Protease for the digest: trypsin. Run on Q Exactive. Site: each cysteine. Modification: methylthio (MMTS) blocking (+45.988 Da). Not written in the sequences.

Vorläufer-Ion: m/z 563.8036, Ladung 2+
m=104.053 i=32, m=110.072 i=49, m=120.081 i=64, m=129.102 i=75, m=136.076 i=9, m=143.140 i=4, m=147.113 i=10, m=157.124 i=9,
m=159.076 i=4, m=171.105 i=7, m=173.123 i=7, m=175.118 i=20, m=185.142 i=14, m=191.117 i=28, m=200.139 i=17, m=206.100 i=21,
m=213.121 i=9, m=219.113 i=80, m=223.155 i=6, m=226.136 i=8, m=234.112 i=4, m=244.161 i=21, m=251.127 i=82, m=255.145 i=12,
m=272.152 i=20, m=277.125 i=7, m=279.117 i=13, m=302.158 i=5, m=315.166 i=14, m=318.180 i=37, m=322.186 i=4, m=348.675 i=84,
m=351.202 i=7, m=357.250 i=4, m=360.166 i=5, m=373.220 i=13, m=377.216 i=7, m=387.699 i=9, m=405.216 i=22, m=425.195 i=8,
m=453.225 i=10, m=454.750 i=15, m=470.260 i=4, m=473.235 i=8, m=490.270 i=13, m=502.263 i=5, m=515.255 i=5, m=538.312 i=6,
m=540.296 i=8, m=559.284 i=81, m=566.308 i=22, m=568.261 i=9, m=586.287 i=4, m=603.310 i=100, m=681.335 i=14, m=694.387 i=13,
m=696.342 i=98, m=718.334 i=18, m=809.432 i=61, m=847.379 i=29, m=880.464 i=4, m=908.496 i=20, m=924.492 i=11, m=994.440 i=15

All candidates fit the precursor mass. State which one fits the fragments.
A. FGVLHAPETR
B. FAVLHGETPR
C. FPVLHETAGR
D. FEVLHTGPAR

The answer is B, FAVLHGETPR.

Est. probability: 0.99
Fragment matches:
imm(H): 110.072
imm(F): 120.081
y1: 175.118
a2: 191.117
b2: 219.113
y2-NH3: 255.145
b3: 318.180
y6^2+: 348.675
y3: 373.220
y7^2+: 405.216
y8^2+: 454.750
y9^2+: 490.270
y4: 502.263
y5: 559.284
y6: 696.342
y7: 809.432
y8: 908.496
Probably mixed in: MFEDPETTR/2 at m/z 563.25, with b2 279.117, y3 377.216, y5 603.310, y6 718.334, y7 847.379